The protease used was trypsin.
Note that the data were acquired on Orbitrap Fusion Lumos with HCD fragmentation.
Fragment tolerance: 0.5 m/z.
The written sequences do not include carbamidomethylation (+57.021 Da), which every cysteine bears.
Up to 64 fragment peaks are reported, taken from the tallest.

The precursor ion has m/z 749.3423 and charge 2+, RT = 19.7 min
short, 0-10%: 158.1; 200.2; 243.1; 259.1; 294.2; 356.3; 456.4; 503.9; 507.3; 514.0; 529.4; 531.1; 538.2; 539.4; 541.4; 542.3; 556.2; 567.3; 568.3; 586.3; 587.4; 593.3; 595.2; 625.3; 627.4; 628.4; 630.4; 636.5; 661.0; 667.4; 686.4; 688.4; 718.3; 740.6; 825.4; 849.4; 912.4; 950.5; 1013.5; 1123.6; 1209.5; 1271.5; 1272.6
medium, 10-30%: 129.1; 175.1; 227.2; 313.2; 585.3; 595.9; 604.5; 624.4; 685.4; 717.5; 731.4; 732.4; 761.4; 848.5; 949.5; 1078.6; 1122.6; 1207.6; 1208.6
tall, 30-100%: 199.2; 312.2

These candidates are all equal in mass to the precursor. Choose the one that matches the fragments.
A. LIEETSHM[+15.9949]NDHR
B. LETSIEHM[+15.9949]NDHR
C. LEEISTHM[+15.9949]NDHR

The answer is A, LIEETSHM[+15.9949]NDHR. Tally of matched b and y ions: 15 for A, 8 for B and 10 for C.

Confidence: firm
Peak assignments:
158.1  y_1-NH3
175.1  y_1
199.2  a_2
227.2  b_2
294.2  y_2-H2O
312.2  y_2
356.3  b_3
507.3  y_8++
541.4  y_4
636.5  y_10++
688.4  y_5
825.4  y_6
912.4  y_7
1013.5  y_8
1271.5  y_10